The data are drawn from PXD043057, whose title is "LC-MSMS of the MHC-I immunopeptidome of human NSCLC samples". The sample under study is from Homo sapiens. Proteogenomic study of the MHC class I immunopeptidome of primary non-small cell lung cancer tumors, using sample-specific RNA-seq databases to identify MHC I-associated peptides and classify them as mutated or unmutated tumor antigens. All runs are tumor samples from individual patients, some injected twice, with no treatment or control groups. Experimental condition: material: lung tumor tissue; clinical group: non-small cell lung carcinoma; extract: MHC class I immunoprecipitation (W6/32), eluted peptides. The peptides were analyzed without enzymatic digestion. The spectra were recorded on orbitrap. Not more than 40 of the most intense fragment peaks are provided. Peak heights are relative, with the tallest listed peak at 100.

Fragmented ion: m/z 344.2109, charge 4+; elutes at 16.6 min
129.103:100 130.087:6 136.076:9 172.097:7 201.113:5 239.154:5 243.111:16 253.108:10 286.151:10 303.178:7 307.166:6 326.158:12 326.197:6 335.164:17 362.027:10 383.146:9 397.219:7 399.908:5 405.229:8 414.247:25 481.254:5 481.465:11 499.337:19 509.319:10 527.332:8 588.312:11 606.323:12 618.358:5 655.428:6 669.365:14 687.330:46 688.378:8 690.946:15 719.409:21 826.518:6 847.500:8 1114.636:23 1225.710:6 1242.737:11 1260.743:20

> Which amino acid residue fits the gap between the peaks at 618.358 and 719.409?
Observed 101.051, residue mass 101.048, matched to threonine (T).

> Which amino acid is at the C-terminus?
Leucine or isoleucine (L/I).

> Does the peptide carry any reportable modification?
No.

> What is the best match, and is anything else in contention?
  REKLKTSRDKL (99%)

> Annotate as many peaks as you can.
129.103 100 ?
130.087 6 ?
136.076 9 ?
172.097 7 ?
201.113 5 ?
239.154 5 ?
243.111 16 ?
253.108 10 ?
286.151 10 b2
303.178 7 ?
307.166 6 ?
326.158 12 ?
326.197 6 ?
335.164 17 ?
362.027 10 ?
383.146 9 ?
397.219 7 b3-NH3
399.908 5 ?
405.229 8 ?
414.247 25 b3
481.254 5 ?
481.465 11 ?
499.337 19 a4
509.319 10 b4-H2O
527.332 8 b4
588.312 11 ?
606.323 12 ?
618.358 5 y5
655.428 6 b5
669.365 14 ?
687.330 46 ?
688.378 8 ?
690.946 15 ?
719.409 21 y6
826.518 6 ?
847.500 8 y7
1114.636 23 b9
1225.710 6 b10-NH3
1242.737 11 b10
1260.743 20 ?

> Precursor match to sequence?
Calculated m/z: 344.2110; error: -0.4 ppm.

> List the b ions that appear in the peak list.
b2, b3, b4, b5, b9 and b10.

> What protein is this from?
Caveolae-associated protein 1 (CAVIN1, Q6NZI2), residues 287 to 297.

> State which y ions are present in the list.
y5, y6 and y7.